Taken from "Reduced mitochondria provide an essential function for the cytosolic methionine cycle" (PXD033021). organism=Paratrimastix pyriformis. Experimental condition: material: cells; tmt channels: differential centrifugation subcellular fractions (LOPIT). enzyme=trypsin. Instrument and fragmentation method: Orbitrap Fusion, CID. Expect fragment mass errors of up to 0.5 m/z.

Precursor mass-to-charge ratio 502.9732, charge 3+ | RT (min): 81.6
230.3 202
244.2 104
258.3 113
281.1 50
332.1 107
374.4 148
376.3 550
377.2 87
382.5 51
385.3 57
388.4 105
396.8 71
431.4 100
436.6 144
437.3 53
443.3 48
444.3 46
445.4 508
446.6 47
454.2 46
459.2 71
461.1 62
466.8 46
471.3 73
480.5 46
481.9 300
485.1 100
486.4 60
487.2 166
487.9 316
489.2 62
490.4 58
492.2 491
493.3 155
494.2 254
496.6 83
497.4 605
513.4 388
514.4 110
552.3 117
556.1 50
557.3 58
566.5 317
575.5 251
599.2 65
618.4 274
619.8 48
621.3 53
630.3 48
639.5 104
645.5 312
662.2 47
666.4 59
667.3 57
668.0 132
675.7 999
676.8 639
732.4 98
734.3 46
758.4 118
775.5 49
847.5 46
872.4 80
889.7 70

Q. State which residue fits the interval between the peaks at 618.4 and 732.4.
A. The difference is 114.0, which corresponds to asparagine (N), residue mass 114.0.

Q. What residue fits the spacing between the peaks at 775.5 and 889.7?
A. The residue mass of asparagine (N) is 114.0, which matches the gap of 114.2.

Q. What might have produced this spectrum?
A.
1) [TMT6plex]-REFLNLEK[TMT6plex] - 95%

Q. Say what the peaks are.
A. 258.3 is b2^2, 332.1 is b3^2, 376.3 is y1, 377.2 is y1 isotope, 388.4 is b4^2, 445.4 is b5^2, 487.2 is a2 or y2-H2O, 552.3 is y7-H2O^2, 566.5 is b7^2, 618.4 is y3, 662.2 is b3, 732.4 is y4, 775.5 is b4, 889.7 is b5

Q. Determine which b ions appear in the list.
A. b2, b3, b4, b5 and b7.

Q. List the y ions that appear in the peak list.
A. y1, y3 and y4.

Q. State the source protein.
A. CCR4-NOT transcription complex subunit 1 (PAPYR_2662, A0ABQ8UNT2), residues 748 to 755.

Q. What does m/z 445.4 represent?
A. Assignment for m/z 445.4: b5^2, i.e. the first 5 residues (REFLN), charge 2+.